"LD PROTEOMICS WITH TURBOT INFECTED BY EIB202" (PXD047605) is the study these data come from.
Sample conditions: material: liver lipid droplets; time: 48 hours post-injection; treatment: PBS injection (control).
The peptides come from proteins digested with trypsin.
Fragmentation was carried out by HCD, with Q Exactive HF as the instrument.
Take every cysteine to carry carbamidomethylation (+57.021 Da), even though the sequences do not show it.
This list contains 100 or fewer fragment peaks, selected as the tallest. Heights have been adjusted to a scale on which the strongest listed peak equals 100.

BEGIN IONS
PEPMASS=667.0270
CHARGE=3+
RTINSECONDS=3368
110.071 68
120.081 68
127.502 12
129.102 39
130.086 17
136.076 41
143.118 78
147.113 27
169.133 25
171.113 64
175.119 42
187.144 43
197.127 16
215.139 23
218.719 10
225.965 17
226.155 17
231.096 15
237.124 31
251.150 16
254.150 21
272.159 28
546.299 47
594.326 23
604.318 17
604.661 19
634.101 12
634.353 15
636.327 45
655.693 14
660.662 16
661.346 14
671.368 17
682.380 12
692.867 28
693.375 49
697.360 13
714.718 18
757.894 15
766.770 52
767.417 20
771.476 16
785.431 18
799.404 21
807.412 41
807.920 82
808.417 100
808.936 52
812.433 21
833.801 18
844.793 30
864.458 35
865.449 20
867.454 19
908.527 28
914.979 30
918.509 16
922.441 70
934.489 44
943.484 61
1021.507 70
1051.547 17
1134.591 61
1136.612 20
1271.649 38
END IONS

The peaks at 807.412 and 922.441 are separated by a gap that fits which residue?
The peaks are 115.029 apart, matching aspartate (D) with residue mass 115.027.

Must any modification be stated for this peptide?
No modification to report.

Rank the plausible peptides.
LGTLTEIHLVDNFGNTVR
Chance of being right: 0.99

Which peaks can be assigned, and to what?
m/z 175.119: y1
m/z 546.299: y5
m/z 693.375: y6
m/z 807.412: y7
m/z 922.441: y8
m/z 1021.507: y9
m/z 1134.591: y10
m/z 1271.649: y11
m/z 636.327: y11++
m/z 692.867: y12++
m/z 807.920: y14++
m/z 864.458: y15++
m/z 914.979: y16++
m/z 943.484: y17++
m/z 171.113: b2
m/z 272.159: b3
m/z 799.404: y14-NH3++
m/z 934.489: y17-H2O++
m/z 254.150: b3-H2O
m/z 143.118: a2
m/z 661.346: p-NH3+++
m/z 187.144: internal TL-CO
m/z 197.127: internal TL-H2O
m/z 215.139: internal TL
m/z 231.096: internal TE
m/z 251.150: internal IH
m/z 110.071: imm(H)
m/z 120.081: imm(F)
m/z 808.417: y14++ isotope

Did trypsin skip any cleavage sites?
No.

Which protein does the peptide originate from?
Poly [ADP-ribose] polymerase (F2P81_025179, A0A6A4RL20), residues 843 to 860 (other genes whose proteins hold it: 2).

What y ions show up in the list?
y1, y5, y6, y7, y8, y9, y10, y11, y12, y14, y15, y16 and y17.

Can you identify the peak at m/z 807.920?
m/z 807.920 is labelled y14++, which refers to the last 14 residues (TEIHLVDNFGNTVR), charge 2+.